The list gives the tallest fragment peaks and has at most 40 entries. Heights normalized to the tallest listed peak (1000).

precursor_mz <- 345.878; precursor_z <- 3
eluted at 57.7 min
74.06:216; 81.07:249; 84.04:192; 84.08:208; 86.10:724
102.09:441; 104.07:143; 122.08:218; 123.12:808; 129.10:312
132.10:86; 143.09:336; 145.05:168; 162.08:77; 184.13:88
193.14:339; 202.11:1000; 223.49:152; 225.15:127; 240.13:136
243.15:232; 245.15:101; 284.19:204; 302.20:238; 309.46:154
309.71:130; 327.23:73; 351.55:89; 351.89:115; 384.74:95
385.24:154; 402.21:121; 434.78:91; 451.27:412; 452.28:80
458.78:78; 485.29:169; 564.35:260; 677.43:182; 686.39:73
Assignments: {"132.10": "y1 +L", "451.27": "y3 +YR", "564.35": "y4 +L", "677.43": "y5 +I", "458.78": "y7-H2O²⁺", "74.06": "a1", "84.04": "immonium E-H2O", "84.08": "immonium K-NH3", "86.10": "immonium L/I"}
Top candidate: TEKILYRL - 99%
Chemical formula: C48H82N12O13; Explained intensity: 26%; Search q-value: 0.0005; Measured neutral mass: 1034.612 Da

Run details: Sample organism: Homo sapiens. Sample conditions: strain: HMy2.C1R transfected with HLA-B*40:02; material: B lymphoblastoid cells; extract: HLA class I-bound peptides (W6/32 immunoaffinity, acid elution). Peptides analyzed as is, no protease digest. Run on Q Exactive, fragmented with HCD.